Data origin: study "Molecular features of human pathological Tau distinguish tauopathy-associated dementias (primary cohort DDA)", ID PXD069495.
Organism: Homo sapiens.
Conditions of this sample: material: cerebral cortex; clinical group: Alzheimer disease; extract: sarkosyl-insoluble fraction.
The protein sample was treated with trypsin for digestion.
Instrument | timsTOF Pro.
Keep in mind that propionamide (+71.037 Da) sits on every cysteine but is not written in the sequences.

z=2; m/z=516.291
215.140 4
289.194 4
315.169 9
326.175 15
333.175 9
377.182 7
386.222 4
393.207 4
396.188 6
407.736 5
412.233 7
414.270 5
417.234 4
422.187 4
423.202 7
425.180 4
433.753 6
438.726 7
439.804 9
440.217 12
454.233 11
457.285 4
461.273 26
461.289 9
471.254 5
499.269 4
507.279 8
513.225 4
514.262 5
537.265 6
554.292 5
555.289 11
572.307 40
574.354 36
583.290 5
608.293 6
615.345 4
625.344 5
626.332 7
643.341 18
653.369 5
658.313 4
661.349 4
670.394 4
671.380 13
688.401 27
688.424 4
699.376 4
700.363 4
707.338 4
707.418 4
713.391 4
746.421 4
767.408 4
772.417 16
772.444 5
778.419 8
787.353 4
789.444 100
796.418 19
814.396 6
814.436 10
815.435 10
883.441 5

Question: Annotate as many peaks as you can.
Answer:
215.140,a2
315.169,y3-18
326.175,b3-18
333.175,y3
386.222,y7-18^2
440.217,b4-18
461.273,y4
471.254,int NLKD
507.279,precursor-18^2
554.292,b5-17
574.354,y5
670.394,y6-18
671.380,y6-17
688.401,y6
772.417,y7-17
789.444,y7
796.418,b7-18
814.436,b7
815.435,b7 iso1

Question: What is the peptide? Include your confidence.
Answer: EITNLKDAK
Probability correct: 99%
Lower-ranked matches: nothing close

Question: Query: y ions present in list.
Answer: y3, y4, y5, y6 and y7.

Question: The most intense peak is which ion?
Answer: The ion at m/z 789.444 is y7, corresponding to the last 7 residues (TNLKDAK), charge 1+.

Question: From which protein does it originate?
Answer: Early endosome antigen 1 (EEA1, Q15075), residues 1157 to 1165.